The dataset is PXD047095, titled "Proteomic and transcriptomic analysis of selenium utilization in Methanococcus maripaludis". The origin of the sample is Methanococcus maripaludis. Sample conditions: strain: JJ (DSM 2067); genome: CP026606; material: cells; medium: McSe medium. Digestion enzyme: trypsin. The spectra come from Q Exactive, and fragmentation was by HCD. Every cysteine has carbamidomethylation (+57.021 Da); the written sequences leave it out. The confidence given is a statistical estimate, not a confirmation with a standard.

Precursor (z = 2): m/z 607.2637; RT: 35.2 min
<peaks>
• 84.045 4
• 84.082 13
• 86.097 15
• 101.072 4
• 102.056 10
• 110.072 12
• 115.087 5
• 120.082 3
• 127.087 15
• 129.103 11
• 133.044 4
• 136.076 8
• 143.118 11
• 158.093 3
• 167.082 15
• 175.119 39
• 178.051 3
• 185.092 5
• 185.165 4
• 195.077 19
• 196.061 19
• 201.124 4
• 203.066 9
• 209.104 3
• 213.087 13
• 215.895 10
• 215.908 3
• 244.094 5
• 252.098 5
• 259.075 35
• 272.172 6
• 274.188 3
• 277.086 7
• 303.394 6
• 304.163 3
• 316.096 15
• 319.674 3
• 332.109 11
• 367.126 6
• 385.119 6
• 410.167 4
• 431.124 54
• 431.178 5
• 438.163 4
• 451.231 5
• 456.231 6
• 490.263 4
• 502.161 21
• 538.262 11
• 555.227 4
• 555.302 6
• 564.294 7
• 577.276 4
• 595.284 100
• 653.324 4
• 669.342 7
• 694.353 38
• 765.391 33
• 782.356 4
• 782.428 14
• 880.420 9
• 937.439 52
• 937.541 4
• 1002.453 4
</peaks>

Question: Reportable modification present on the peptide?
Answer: Yes. To be listed: oxidation on M2.

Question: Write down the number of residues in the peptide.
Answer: Peptide length = 11 residues.

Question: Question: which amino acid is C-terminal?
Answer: The residue is arginine (R).

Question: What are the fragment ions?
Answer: 175.119 [y1+], 304.163 [y2+], 451.231 [y3+], 538.262 [y4+], 595.284 [y5+], 694.353 [y6+], 765.391 [y7+], 880.420 [y8+], 937.439 [y9+], 277.086 [b2+], 158.093 [y1-NH3+], 577.276 [y5-H2O+], 213.087 [b2-CH4SO+], 259.075 [b2-H2O+], 316.096 [b3-H2O+], 431.124 [b4-H2O+], 502.161 [b5-H2O+], 102.056 [a1+], 244.094 [int(GDA)], 84.045 [imm. E-H2O], 120.082 [imm. F]

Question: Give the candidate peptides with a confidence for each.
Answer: EM[+15.9949]GDAVGSFER
Confidence: very high, 99%

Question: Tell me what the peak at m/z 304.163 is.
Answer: That's y2+ at m/z 304.163, in other words the last 2 residues (ER), charge 1+.

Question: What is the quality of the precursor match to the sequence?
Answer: The error is +3.9 ppm, given a calculated m/z of 607.2613.